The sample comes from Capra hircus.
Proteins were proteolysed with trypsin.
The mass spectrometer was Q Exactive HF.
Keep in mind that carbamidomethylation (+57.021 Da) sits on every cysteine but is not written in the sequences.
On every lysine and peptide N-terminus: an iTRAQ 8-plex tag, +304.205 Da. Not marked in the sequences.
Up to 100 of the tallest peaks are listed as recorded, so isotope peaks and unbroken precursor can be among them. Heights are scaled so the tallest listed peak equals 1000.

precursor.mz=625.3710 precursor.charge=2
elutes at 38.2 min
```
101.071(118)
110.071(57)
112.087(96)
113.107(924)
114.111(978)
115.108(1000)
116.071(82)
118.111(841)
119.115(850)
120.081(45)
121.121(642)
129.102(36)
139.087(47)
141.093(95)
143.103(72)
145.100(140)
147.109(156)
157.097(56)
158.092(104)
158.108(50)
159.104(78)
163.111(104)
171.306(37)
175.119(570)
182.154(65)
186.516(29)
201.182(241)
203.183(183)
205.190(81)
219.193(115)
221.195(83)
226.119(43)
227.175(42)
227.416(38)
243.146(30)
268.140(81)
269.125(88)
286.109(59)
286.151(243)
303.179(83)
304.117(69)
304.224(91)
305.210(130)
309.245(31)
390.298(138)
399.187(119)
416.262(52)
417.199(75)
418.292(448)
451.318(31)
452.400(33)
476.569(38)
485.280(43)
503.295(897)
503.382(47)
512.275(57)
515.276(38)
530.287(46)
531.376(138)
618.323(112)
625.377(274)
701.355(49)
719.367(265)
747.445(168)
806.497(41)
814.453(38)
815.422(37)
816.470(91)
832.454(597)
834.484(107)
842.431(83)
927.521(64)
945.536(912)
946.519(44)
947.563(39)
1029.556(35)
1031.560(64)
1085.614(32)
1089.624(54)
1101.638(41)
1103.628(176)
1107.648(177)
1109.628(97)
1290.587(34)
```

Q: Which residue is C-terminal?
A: Arginine, i.e. R.

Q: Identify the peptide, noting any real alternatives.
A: ILTDSIQR (0.99)

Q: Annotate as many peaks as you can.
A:
| m/z | ion |
|---|---|
| 101.07 | Imm-Q |
| 112.09 | Imm-R-NH3 |
| 113.11 | reporter |
| 114.11 | reporter |
| 115.11 | reporter |
| 118.11 | reporter |
| 119.12 | reporter |
| 121.12 | reporter |
| 158.09 | y1-NH3 |
| 175.12 | y1 |
| 243.15 | y4-H2O++ |
| 286.15 | y2-NH3 |
| 303.18 | y2 |
| 305.21 | tag ion |
| 390.30 | a1 |
| 416.26 | y3 |
| 417.20 | LTDS internal |
| 418.29 | b1 |
| 485.28 | y4-H2O |
| 503.30 | y4 |
| 503.38 | a2 |
| 531.38 | b2 |
| 618.32 | y5 |
| 625.38 | precursor++ |
| 701.36 | y6-H2O |
| 719.37 | y6 |
| 747.45 | b4 |
| 806.50 | a5 |
| 814.45 | y7-H2O |
| 815.42 | y7-NH3 |
| 816.47 | b5-H2O |
| 832.45 | y7 |
| 834.48 | b5 |
| 947.56 | b6 |

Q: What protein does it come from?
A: Endoplasmic reticulum metallopeptidase 1 (ERMP1, A0A8C2Y0L2), residues 457 to 464.

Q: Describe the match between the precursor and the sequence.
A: theoretical_mz=625.3745; error=-5.6 ppm.

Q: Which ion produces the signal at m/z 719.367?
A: At m/z 719.367 the ion is y6, which denotes the last 6 residues (TDSIQR), charge 1+.